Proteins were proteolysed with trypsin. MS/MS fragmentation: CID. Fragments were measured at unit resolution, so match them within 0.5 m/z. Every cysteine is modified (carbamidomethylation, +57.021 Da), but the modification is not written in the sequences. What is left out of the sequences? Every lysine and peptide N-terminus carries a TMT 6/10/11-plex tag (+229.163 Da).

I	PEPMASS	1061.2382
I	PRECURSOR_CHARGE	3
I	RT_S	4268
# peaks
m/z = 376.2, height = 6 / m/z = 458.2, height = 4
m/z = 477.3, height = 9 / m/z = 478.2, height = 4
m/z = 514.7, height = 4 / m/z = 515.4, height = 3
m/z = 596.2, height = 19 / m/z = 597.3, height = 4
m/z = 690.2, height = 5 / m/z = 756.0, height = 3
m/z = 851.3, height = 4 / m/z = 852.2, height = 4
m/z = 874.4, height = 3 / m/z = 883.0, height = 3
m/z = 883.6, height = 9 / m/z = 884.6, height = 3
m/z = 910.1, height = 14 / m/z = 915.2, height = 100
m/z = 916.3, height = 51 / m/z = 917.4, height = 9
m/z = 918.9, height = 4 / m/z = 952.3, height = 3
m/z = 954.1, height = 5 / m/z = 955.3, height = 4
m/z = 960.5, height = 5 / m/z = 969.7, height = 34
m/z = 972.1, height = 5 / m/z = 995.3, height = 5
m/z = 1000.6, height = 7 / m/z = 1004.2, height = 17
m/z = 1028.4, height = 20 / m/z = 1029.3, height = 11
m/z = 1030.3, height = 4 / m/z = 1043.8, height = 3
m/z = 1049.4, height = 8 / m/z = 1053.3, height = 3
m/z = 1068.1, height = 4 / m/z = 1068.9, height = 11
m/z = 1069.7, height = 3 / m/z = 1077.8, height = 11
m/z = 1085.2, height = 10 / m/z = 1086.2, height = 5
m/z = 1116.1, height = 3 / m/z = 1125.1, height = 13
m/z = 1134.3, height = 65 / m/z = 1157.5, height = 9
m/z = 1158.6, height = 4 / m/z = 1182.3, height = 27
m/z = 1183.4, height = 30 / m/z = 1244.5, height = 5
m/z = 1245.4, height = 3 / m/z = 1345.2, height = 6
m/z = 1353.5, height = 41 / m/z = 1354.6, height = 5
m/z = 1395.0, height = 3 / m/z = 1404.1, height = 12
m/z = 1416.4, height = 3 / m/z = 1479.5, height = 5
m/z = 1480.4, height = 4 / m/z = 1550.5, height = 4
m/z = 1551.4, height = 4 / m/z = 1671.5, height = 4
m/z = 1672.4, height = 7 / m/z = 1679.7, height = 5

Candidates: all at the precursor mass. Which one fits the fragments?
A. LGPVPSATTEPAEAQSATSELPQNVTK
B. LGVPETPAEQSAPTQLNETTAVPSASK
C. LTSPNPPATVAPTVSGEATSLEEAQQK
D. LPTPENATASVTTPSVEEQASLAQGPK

A

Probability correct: 99%
Fragment matches: 915.2 -> y6; 1134.3 -> b21++; 1353.5 -> b25++; 969.7 -> b18++; 1182.3 -> b22++ or b10; 1028.4 -> y7; 596.2 -> b4; 1004.2 -> b19-H2O++; 910.1 -> b17-H2O++; 1125.1 -> b21-H2O++; 1404.1 -> b26++; 1068.9 -> b20-H2O++ or b20-NH3++; 1077.8 -> b20++; 1029.3 -> y7 iso1; 477.3 -> y2; 1157.5 -> y8; 883.6 -> b16++; 1000.6 -> y17++; 376.2 -> y1; 960.5 -> b18-H2O++; 1244.5 -> y9; 690.2 -> y4; 1479.5 -> b13; 918.9 -> b17++; 1480.4 -> b13 iso1; 851.3 -> b7; 458.2 -> y6++; 1158.6 -> y8 iso1; 514.7 -> y7++; 1551.4 -> b14 iso1; 597.3 -> b4 iso1; 1550.5 -> b14; 478.2 -> y2 iso1; 874.4 -> b16-H2O++; 1053.3 -> b9; 1245.4 -> y9 iso1